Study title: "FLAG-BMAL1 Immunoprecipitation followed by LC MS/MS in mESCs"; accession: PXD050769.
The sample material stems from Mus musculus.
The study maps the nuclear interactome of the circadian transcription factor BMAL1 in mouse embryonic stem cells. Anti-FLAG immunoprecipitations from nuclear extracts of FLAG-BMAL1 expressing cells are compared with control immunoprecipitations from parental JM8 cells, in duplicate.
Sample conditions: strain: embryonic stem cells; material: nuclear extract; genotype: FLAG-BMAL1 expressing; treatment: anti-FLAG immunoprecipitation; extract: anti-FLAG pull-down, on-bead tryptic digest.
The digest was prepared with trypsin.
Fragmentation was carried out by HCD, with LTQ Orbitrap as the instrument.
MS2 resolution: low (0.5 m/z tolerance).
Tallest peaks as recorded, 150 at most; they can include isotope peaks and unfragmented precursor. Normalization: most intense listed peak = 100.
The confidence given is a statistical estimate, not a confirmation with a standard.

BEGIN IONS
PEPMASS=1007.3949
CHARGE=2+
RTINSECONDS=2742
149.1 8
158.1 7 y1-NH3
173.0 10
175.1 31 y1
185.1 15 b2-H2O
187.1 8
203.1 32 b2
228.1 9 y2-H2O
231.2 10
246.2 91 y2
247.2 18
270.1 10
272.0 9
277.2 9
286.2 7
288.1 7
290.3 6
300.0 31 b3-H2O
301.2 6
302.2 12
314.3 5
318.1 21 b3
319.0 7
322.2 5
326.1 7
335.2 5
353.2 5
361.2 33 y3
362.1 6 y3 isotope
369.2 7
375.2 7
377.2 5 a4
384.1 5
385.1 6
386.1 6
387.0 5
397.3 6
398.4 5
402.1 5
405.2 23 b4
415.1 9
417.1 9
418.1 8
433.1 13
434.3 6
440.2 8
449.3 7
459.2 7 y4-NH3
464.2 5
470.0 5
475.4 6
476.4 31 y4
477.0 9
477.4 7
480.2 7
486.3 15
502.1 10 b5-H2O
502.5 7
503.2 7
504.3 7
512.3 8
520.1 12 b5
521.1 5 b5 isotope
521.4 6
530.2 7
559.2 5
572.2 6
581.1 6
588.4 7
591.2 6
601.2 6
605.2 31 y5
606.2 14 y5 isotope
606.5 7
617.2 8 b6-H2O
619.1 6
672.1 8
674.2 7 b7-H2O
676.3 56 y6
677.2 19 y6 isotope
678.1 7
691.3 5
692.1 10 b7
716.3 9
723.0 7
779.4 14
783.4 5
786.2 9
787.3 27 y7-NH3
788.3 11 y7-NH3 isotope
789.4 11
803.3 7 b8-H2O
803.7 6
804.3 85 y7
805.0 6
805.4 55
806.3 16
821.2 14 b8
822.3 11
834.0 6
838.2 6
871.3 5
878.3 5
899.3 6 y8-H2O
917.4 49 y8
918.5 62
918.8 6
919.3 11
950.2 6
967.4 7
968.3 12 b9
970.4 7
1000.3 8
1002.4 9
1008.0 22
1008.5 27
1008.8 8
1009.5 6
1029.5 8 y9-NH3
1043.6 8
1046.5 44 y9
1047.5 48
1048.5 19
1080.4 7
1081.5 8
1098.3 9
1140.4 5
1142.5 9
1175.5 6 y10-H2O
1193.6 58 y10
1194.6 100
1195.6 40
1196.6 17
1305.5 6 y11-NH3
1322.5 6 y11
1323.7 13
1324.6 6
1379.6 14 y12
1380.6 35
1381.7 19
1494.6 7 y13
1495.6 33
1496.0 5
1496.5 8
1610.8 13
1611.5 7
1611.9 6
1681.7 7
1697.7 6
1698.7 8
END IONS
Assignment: DSDSDDGEFEIQAEDDAR
Reliability: 0.99
Modifications: none; Formula: C79H116N22O40; Calculated mass: 2012.7719 Da; Precursor mass error: +1.7 ppm; Matched intensity: 42%; Backbone bonds with an ion: 16 of 17; Source protein: ATP-dependent RNA helicase DDX54 (Ddx54, Q8K4L0); Location: 37-54; Taxon: Mus musculus; Order not fixed by the main ion series: D1-S2